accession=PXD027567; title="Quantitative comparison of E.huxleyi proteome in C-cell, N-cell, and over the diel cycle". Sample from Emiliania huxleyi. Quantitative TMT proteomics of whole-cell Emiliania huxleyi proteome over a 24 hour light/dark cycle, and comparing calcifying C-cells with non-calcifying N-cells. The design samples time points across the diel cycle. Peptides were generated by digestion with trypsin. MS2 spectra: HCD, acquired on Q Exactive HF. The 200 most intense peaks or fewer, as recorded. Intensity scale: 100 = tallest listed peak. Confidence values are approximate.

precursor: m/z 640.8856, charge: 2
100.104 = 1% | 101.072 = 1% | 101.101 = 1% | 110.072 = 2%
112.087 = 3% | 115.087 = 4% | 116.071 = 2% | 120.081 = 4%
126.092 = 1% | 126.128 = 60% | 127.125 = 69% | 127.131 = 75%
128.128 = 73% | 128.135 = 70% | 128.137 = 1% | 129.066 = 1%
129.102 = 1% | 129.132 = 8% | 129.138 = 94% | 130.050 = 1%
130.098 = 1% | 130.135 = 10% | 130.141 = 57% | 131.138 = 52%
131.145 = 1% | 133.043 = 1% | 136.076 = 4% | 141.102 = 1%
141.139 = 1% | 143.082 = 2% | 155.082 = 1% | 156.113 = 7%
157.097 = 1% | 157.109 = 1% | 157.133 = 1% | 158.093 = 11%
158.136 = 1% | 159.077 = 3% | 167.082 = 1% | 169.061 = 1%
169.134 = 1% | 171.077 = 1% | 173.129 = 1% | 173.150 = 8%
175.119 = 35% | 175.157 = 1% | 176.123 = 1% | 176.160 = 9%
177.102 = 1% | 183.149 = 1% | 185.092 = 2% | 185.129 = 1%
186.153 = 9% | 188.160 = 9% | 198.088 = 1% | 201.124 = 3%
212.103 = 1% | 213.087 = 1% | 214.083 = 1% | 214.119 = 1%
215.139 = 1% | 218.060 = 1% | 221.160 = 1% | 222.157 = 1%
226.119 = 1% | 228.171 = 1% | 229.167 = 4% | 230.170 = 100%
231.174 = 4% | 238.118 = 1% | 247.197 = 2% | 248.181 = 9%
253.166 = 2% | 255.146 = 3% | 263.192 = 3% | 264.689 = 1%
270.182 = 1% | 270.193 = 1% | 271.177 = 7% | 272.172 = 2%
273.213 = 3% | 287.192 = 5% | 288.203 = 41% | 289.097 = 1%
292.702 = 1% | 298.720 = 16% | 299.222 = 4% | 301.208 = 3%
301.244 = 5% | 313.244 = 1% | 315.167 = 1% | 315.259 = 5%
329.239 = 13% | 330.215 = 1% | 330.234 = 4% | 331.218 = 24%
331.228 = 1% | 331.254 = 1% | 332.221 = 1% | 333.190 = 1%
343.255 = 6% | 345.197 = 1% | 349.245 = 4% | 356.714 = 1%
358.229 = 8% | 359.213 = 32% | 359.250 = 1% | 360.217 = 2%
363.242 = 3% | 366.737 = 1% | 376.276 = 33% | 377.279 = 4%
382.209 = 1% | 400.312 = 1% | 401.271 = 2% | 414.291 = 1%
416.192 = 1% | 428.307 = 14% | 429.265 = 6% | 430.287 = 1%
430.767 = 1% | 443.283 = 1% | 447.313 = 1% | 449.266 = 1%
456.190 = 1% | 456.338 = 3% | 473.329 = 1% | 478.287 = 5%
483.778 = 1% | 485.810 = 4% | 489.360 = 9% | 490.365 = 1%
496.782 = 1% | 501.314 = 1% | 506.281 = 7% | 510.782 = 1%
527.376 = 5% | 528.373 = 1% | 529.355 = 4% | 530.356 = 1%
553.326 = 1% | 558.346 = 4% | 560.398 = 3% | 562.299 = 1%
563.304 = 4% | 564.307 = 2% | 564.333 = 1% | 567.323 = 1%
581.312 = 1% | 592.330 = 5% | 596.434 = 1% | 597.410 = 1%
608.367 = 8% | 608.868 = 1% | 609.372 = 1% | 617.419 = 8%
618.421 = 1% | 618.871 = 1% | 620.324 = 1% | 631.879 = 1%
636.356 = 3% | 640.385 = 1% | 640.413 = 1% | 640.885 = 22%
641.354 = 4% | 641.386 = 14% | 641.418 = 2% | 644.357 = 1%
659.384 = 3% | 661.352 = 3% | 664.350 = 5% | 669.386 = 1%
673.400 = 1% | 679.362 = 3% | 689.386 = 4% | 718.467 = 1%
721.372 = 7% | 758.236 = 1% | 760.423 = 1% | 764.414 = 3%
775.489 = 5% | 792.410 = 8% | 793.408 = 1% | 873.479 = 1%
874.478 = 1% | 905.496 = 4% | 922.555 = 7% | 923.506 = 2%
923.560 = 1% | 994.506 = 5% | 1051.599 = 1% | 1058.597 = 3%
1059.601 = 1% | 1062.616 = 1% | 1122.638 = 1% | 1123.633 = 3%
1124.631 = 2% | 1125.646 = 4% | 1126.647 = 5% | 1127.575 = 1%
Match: [TMT6plex]-EFGTGALK[TMT6plex]
Chance of being right: 99%
Other candidates: -
Modified residues: a TMT 6/10/11-plex tag on the N-terminus and a TMT 6/10/11-plex tag on K8 | Elemental formula: C53[13C]8H99N11[15N]2O16 | Calculated mass: 1279.7542 Da | Bond coverage: 7 of 7 | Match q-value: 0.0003
Peak labels:
  120.081 F immonium
  126.128 tag reporter
  127.125 tag reporter
  127.131 tag reporter
  128.128 tag reporter
  128.135 tag reporter
  128.137 tag reporter
  129.132 tag reporter
  129.138 tag reporter
  130.135 tag reporter
  130.141 tag reporter
  131.138 tag reporter
  131.145 tag reporter
  230.170 tag ion
  231.174 tag ion isotope
  331.218 a(1)
  332.221 a(1) isotope
  359.213 b(1)
  359.250 y(1)-NH3
  360.217 b(1) isotope
  376.276 y(1)
  377.279 y(1) isotope
  478.287 a(2)
  489.360 y(2)
  490.365 y(2) isotope
  506.281 b(2)
  560.398 y(3)
  563.304 b(3)
  564.307 b(3) isotope
  617.419 y(4)
  618.421 y(4) isotope
  631.879 p-H2O^2+
  636.356 a(4)
  640.885 p^2+
  641.386 p^2+ isotope
  664.350 b(4)
  718.467 y(5)
  721.372 b(5)
  764.414 a(6)
  775.489 y(6)
  792.410 b(6)
  793.408 b(6) isotope
  905.496 b(7)
  922.555 y(7)
  923.560 y(7) isotope